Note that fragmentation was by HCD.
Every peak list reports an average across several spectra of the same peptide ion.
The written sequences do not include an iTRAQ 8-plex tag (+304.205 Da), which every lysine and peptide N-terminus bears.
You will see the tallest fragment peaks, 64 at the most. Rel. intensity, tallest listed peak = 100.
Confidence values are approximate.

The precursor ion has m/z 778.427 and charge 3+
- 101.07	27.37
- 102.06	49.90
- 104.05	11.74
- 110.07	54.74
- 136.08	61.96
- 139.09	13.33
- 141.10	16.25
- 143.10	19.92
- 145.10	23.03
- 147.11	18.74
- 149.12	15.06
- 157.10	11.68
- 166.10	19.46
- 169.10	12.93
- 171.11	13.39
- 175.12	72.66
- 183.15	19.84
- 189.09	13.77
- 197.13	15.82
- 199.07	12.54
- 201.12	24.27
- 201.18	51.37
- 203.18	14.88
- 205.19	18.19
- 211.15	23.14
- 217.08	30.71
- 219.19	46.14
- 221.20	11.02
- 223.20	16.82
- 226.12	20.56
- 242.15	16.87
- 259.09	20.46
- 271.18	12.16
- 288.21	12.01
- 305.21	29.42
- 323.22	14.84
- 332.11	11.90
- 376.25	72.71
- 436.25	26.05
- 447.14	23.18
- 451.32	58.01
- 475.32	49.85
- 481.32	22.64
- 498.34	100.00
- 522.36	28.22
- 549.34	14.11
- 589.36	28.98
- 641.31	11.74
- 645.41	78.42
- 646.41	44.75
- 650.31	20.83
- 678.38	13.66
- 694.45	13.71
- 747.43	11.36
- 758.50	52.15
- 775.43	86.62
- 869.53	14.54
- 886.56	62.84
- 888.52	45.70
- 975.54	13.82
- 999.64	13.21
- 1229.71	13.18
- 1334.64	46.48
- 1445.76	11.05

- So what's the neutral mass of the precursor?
  2332.259 Da, which is the difference m/z − 1.00728 multiplied by 3.

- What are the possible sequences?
  AVNGELSEDDIQLFPLLR
ID confidence: 99%

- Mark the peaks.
  y4 (498.34), b5 (775.43), y5 (645.41), b1 (376.25), y1 (175.12), y7 (886.56), y6 (758.50), immonium E (102.06), b2 (475.32), b10 (1334.64), b6 (888.52), y5+i (646.41), SE internal (217.08), whole tag (305.21), b3 (589.36), immonium Q (101.07), LS internal (201.12), SEDD internal (447.14), PL internal (211.15), y4-17 (481.32), PL-28 internal (183.15), IQ internal (242.15), y7-17 (869.53), b7 (975.54), SE-28 internal (189.09), y8 (999.64), y10 (1229.71), SE-18 internal (199.07), y2-17 (271.18), y2 (288.21), SED internal (332.11), a5 (747.43), y12 (1445.76)